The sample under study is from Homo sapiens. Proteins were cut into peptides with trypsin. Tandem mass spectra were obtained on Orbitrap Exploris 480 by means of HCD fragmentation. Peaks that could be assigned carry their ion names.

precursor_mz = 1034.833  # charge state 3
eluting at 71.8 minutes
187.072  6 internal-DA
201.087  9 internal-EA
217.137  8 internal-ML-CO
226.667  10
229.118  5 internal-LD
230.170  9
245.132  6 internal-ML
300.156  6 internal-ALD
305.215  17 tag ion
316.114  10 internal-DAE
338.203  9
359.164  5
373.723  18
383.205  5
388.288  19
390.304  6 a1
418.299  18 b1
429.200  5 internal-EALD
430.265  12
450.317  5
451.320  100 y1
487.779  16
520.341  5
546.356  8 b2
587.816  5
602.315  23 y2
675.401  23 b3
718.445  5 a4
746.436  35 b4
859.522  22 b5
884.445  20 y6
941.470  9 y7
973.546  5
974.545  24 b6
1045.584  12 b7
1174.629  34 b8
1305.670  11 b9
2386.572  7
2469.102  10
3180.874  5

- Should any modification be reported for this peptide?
  Yes. Modification(s): a TMTpro tag on the N-terminus, trioxidation on C25 and a TMTpro tag on K26.

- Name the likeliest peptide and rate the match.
  (+304.21)-LQEALDAEMLEDEAGGGGAGPGGAC(+47.98)K(+304.21) (confidence 0.90)

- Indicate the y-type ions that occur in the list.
  y1, y2, y6 and y7.

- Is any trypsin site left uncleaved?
  No.